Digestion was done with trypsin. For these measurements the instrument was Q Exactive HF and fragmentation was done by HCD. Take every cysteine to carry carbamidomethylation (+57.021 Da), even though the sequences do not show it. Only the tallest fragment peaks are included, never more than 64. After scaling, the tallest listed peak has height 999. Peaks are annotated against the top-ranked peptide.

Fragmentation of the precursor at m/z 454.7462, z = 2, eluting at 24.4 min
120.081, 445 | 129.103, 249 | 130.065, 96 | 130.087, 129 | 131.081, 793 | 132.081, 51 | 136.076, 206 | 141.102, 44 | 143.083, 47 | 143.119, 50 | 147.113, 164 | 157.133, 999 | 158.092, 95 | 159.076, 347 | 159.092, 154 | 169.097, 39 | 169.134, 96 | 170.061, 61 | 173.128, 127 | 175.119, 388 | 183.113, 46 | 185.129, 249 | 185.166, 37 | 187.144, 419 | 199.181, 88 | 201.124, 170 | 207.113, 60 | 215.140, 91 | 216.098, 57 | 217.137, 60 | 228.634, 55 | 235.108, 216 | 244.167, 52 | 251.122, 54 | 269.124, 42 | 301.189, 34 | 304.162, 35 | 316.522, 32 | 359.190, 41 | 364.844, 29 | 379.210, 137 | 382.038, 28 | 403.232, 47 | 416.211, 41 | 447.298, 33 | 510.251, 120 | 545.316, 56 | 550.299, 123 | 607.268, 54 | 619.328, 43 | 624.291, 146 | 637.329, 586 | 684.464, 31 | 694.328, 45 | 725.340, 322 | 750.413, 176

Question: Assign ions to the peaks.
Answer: 175.119 is y1 +R; 304.162 is y2 +E; 403.232 is y3 +V; 550.299 is y4 +F; 637.329 is y5 +S; 750.413 is y6 +I; 159.076 is b2 +SA; 359.190 is b4 +IS; 158.092 is y1-NH3; 131.081 is a2; 244.167 is a3; 120.081 is imm. F

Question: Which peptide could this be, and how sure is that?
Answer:
1. SAISFVER: near certain, 99%
Further peaks fit a co-eluting peptide: ALTNMGFR [z=2] - 185.129 is b2; 379.210 is y3; 510.251 is y4; 624.291 is y5; 725.340 is y6